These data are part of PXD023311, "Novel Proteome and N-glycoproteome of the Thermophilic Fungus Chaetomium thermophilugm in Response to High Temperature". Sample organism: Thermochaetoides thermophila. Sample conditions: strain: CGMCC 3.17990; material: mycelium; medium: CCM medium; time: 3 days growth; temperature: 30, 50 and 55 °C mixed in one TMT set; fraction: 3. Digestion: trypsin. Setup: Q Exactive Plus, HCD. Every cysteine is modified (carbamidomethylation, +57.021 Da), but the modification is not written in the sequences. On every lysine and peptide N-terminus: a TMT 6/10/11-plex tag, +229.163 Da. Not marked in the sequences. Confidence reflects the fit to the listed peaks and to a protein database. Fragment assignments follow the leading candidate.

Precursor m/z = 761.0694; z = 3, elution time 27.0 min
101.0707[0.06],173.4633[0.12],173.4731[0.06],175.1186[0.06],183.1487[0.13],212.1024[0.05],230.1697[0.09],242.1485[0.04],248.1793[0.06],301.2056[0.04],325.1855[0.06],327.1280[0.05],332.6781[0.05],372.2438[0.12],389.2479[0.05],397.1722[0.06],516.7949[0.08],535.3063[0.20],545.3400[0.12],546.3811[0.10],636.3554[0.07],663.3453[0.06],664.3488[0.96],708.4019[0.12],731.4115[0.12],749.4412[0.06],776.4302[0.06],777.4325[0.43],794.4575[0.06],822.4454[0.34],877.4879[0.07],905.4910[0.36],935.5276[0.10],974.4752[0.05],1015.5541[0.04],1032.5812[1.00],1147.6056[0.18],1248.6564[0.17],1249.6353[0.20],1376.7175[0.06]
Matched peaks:
101.07  imm Q
175.12  y1
230.17  whole tag
242.15  LQ internal
301.21  b1
325.19  PIN internal
372.24  b2
389.25  y3
516.79  y9++
535.31  b3
545.34  y5
636.36  a4
664.35  b4
708.40  y6
749.44  a5
777.43  b5
822.45  y7
905.49  b6
935.53  y8
1032.58  y9
1147.61  y10
1248.66  y11
1376.72  y12
Interpretation: AAYELQQTDPINYGVLTR
Match confidence: 99%
Mods: only the fixed ones
Error: -3.9 ppm
Share of listed intensity explained: 78%
Cleavages seen: 15 of 17
Protein: Gamma-butyrobetaine hydroxylase-like protein (CTHT_0019990, G0S378)
Position in protein: 392-409
Protein's organism: Chaetomium thermophilum
Observed mass: 2280.186 Da
Stretches of unproven order: G14-V15, L16-T17